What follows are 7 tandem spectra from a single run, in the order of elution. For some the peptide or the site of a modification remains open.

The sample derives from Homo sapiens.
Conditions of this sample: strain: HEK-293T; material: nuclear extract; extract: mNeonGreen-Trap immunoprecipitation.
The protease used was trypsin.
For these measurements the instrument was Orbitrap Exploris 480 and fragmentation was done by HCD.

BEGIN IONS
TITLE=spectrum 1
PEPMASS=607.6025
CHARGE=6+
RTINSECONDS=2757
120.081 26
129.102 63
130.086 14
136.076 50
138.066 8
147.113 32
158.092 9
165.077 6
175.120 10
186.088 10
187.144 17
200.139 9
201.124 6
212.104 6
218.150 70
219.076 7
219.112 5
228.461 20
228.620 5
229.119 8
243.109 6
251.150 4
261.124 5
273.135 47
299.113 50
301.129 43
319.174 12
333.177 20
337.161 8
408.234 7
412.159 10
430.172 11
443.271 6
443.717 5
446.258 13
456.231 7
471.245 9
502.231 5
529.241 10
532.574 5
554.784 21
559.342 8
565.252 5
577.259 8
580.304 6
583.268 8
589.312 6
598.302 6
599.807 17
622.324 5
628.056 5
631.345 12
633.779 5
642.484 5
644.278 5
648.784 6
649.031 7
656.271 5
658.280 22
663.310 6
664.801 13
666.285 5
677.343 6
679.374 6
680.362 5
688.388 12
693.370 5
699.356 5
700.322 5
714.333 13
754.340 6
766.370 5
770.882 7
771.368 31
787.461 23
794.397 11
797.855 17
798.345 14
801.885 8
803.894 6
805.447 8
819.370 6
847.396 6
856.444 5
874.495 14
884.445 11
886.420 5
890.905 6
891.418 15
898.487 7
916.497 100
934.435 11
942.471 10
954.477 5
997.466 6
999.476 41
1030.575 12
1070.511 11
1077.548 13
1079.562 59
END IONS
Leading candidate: YPNGPDYQLHNYGDHSSVSEQFRDSASMHSGR via the M+2 peak (80%); YPN[+0.9840]GPDYQLHNYGDHSSVSEQFRDSASMHSGR via the M+1 peak (5%)
The extra dalton could be deamidation or an isotope peak.
Peak identities, assuming the first: Imm-F at 120.081, Imm-Y at 136.076, y1-NH3 at 158.092, y1 at 175.120, y4++ at 228.620, b2-H2O at 243.109, b2 at 261.124, y3 at 319.174, y4 at 456.231, b5 at 529.241, b6 at 644.278, y13++ at 754.340, y14++ at 797.855, y15++ at 847.396, y16++ at 890.905, y17++ at 934.435

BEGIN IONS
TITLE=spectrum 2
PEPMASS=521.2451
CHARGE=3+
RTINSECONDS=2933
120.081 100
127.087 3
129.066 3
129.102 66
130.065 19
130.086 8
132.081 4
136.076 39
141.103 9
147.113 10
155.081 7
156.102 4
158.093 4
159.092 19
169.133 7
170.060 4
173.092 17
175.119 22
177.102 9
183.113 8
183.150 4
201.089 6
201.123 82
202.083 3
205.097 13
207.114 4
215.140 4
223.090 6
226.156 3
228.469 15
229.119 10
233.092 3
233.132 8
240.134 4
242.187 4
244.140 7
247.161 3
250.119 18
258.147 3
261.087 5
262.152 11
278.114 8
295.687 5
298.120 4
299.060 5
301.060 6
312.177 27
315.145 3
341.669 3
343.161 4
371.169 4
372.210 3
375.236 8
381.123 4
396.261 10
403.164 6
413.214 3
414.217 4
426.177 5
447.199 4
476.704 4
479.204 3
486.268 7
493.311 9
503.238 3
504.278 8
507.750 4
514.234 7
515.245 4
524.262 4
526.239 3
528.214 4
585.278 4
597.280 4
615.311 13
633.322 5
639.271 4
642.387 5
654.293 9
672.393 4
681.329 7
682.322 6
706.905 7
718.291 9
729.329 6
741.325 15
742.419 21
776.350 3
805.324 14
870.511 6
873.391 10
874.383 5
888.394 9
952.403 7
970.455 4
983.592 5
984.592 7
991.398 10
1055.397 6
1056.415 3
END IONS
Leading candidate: AEWQVYKEEISR plus an aluminium ion in place of three protons (+23.958 Da), site not determined (70%)
Peak identities: Imm-Y at 136.076, y1-NH3 at 158.093, Imm-W at 159.092, a2 at 173.092, y1 at 175.119, b2 at 201.089, y2-H2O at 244.140, y2 at 262.152, y3 at 375.236, y4-H2O at 486.268, y4 at 504.278, precursor-H2O+++ at 515.245, y8++ at 524.262, y5-H2O at 639.271, y10++ at 681.329

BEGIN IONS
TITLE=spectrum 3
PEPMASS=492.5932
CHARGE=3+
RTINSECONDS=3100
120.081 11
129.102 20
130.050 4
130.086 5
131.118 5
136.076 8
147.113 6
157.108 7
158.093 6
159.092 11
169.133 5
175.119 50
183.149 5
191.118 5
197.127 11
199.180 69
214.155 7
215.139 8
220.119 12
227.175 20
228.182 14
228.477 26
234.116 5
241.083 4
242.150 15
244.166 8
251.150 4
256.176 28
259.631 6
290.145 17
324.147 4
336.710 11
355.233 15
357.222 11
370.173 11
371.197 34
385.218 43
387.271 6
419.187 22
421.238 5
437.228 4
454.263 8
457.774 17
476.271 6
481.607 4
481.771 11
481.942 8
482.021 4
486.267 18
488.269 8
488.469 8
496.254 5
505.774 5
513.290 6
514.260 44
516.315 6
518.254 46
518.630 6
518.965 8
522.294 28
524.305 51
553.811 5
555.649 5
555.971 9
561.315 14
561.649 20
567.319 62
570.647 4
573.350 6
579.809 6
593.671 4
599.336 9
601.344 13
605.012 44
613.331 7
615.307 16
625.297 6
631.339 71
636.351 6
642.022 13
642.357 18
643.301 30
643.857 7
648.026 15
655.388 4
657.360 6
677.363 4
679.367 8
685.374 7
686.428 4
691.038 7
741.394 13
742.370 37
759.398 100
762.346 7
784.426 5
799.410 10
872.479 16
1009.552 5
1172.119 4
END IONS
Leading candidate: QGT[-18.0106]TPPIWHLTDK (20%); QGTT[-18.0106]PPIWHLTDK (20%)
Too few site-determining ions to place the modification firmly.
Peak identities, assuming the first: y1-H2O at 129.102, y1-NH3 at 130.086, y1 at 147.113, a2 at 158.093, Imm-W at 159.092, b4 at 370.173, y4 at 476.271, y5 at 613.331, b7 at 677.363, y6 at 799.410, y8 at 1009.552

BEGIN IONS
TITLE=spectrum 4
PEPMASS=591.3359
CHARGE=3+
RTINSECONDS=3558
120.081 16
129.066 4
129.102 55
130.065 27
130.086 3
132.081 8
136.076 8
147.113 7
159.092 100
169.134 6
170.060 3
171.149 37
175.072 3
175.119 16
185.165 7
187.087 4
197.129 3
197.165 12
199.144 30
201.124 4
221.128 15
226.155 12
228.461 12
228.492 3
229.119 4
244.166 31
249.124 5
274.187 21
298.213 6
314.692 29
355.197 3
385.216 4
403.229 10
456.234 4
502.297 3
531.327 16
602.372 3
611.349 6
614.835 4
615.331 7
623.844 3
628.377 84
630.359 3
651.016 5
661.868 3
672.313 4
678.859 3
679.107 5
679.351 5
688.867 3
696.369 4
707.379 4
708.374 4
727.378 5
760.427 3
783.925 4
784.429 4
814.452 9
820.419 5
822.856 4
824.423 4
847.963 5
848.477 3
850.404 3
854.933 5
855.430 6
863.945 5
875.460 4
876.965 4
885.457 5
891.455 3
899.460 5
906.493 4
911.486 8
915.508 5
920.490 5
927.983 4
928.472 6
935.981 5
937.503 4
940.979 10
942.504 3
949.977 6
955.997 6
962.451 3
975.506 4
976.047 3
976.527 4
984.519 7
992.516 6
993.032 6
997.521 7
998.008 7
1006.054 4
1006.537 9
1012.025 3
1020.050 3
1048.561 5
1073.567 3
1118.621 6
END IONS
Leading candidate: VVVVEQN[+0.9840]GSFQVKIPK (80%)
Peak identities: Imm-F at 120.081, y1-H2O at 129.102, y1-NH3 at 130.086, y1 at 147.113, a2 at 171.149, b2 at 199.144, y2-H2O at 226.155, y2 at 244.166, b3 at 298.213, y9++ at 502.297, y11-H2O++ at 614.835, y11-NH3++ at 615.331, y11++ at 623.844, b13++ at 708.374, y10 at 1118.621

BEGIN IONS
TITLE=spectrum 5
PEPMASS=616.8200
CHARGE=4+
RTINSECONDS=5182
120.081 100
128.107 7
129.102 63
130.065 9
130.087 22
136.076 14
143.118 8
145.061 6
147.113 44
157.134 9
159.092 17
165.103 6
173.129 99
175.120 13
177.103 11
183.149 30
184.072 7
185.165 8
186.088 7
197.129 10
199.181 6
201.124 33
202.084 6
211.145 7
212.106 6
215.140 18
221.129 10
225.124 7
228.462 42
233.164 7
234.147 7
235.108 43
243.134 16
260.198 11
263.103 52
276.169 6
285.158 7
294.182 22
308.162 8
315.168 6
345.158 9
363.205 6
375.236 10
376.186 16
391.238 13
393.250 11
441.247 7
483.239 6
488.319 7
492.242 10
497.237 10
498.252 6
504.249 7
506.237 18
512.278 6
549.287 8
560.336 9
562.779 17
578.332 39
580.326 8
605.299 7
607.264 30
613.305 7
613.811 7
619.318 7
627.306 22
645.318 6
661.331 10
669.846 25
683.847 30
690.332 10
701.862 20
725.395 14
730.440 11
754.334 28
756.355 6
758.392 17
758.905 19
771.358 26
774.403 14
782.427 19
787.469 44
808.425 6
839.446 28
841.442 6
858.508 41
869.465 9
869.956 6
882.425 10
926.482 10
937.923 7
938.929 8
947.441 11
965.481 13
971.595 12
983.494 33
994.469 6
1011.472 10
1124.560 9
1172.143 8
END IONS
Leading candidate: RFGMDFKEIELIGSGGFGQVFK via the M+2 peak (99%)
Peak identities: Imm-F at 120.081, y1-H2O at 129.102, y1-NH3 at 130.087, y1 at 147.113, GSG-H2O internal at 184.072, y3++ at 197.129, GSG internal at 202.084, y2-H2O at 276.169, GQV internal at 285.158, y2 at 294.182, IGSG internal at 315.168, y6++ at 363.205, y3 at 393.250, y10-H2O++ at 483.239, b4 at 492.242, b8-H2O++ at 497.237, b8++ at 506.237, b9++ at 562.779, y5 at 578.332, b5 at 607.264, b10++ at 627.306, y13-NH3++ at 661.331, y13++ at 669.846, b11++ at 683.847, y6 at 725.395, b6 at 754.334, y7 at 782.427, y8 at 839.446, b7 at 882.425, y9 at 926.482, y10-H2O at 965.481, y10 at 983.494, b8 at 1011.472, b9 at 1124.560

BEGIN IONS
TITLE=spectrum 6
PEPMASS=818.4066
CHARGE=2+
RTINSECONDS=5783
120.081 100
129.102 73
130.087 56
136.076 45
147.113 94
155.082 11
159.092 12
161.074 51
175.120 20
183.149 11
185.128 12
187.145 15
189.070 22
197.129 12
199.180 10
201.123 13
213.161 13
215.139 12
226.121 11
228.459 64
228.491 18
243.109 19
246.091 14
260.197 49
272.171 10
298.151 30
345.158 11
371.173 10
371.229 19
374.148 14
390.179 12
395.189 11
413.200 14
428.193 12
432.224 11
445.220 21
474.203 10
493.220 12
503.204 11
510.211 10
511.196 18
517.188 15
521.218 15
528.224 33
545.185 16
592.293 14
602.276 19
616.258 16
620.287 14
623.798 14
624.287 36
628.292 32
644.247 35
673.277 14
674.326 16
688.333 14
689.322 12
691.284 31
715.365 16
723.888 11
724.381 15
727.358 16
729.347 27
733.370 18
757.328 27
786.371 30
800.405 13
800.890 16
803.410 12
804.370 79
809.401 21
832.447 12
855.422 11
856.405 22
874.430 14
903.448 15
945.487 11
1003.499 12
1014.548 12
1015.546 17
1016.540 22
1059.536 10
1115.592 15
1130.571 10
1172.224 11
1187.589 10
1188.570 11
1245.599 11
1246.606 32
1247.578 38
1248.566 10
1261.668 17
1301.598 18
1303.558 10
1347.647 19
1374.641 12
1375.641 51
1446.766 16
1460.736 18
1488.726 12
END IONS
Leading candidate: GMGGAFVLVLYDEIK with an aluminium ion in place of three protons (+23.958 Da); the site is not settled (45%); GMGGAFVLVLYDELK, carrying an aluminium ion in place of three protons (+23.958 Da) at an undetermined site (45%)
Mass alone cannot separate the I and L versions.
Peak identities, assuming the first: Imm-F at 120.081, y1-H2O at 129.102, y1-NH3 at 130.087, Imm-Y at 136.076, y1 at 147.113, a2 at 161.074, b2 at 189.070, VL internal at 213.161, b3 at 246.091, y2 at 260.197, y3-H2O at 371.229, b5 at 374.148, b6-H2O at 503.204, y4-H2O at 510.211, y4-NH3 at 511.196, b6 at 521.218, y4 at 528.224, LYD[+23.9581]E internal at 545.185, a7 at 592.293, b7-H2O at 602.276, b7 at 620.287, y5-H2O at 673.277, y5 at 691.284, b8-H2O at 715.365, y13++ at 724.381, b8 at 733.370, y6-H2O at 786.371, y6 at 804.370, precursor-H2O++ at 809.401, b9 at 832.447, y7 at 903.448, y8 at 1016.540, y9 at 1115.592, b12 at 1247.578

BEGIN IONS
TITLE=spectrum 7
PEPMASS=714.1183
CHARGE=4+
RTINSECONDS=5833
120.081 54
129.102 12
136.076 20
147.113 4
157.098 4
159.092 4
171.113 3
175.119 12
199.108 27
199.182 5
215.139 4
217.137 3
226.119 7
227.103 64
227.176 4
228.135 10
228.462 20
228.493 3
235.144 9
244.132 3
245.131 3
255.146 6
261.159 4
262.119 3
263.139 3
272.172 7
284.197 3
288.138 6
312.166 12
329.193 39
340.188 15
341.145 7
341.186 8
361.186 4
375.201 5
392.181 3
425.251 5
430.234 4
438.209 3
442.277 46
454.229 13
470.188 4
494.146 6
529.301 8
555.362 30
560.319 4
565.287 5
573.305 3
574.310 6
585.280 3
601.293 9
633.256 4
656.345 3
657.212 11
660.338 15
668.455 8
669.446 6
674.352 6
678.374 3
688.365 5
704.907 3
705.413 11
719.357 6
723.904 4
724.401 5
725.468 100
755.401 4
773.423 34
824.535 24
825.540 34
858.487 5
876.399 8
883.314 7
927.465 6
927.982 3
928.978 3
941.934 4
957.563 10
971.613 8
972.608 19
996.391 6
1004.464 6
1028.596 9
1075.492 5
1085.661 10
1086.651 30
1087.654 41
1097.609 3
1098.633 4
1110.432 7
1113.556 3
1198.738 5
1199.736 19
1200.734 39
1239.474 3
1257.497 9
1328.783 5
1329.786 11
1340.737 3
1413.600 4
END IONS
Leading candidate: VSDKVMIPQDEYPEINFVGLLIGPR, carrying an aluminium ion in place of three protons (+23.958 Da) at an undetermined site (90%)
Peak identities: Imm-F at 120.081, VG-CO internal at 129.102, Imm-Y at 136.076, VG internal at 157.098, GL internal at 171.113, y1 at 175.119, PE-CO internal at 199.108, LL-CO internal at 199.182, MI-CO internal at 217.137, PQ internal at 226.119, PE internal at 227.103, LL internal at 227.176, IN internal at 228.135, MI internal at 245.131, y2-NH3 at 255.146, NF internal at 262.119, y2 at 272.172, GLL internal at 284.197, y3-NH3 at 312.166, y3 at 329.193, PEI internal at 340.188, PQD internal at 341.145, NFV internal at 361.186, INF internal at 375.201, y4-NH3 at 425.251, b4 at 430.234, y4 at 442.277, IPQD internal at 454.229, PQDE[+23.9581] internal at 494.146, b5 at 529.301, y5 at 555.362, PQDE[+23.9581]Y internal at 657.212, b6 at 660.338, y6 at 668.455, y7 at 725.468, b7-H2O at 755.401, b7 at 773.423, y8 at 824.535, b15-NH3++ at 876.399, b16++ at 941.934, y9 at 971.613, y10 at 1085.661, b10 at 1113.556, y11 at 1198.738